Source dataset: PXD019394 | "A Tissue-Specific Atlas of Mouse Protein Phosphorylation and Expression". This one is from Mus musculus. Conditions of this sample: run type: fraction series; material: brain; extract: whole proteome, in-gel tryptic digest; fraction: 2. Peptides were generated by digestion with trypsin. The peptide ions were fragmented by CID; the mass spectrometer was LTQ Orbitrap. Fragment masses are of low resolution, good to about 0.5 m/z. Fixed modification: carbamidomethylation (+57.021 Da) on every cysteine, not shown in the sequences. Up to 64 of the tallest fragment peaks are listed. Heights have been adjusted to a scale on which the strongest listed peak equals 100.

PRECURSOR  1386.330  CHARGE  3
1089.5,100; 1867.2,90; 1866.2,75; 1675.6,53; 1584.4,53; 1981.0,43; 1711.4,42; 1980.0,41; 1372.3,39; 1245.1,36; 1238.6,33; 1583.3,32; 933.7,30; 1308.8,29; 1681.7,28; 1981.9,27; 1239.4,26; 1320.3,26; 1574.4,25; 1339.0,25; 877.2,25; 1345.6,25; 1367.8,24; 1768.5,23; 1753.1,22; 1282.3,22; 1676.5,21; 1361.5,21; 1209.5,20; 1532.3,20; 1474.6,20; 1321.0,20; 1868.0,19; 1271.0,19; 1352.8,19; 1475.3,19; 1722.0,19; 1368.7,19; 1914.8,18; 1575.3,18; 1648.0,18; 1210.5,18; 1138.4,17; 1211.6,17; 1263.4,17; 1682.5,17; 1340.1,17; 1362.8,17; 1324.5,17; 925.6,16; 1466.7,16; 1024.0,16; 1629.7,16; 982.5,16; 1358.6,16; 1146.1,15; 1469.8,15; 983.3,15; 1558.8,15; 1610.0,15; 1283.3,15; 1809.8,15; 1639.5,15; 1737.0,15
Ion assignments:
ion	m/z
y10	1209.5
y11 +V	1308.8
y28²⁺	1583.3
y30²⁺ +GQ	1675.6
y31²⁺ +A	1711.4
y32²⁺ +N	1768.5
y34²⁺ +PV	1866.2
y36²⁺ +LN	1980.0
b17	1722.0
b18²⁺ +Q	925.6
b19²⁺ +L	982.5
b21²⁺ +VD	1089.5
y10 iso1	1210.5
Candidate: VVLNPVNAGQPLHASSHQLVDNPGCN[+0.9840]EVNSVNCNTSWK (0.60) / VVLNPVNAGQPLHASSHQLVDNPGCNEVN[+0.9840]SVNCNTSWK (0.10) / VVLNPVNAGQPLHASSHQLVDNPGCNEVNSVN[+0.9840]CNTSWK (0.10) / VVLNPVNAGQPLHASSHQLVDNPGCNEVNSVNCN[+0.9840]TSWK (0.05)
Source protein: Inositol 1,4,5-trisphosphate-gated calcium channel ITPR1 (Itpr1, P11881)
Species: Mus musculus
Precursor neutral mass: 4155.968 Da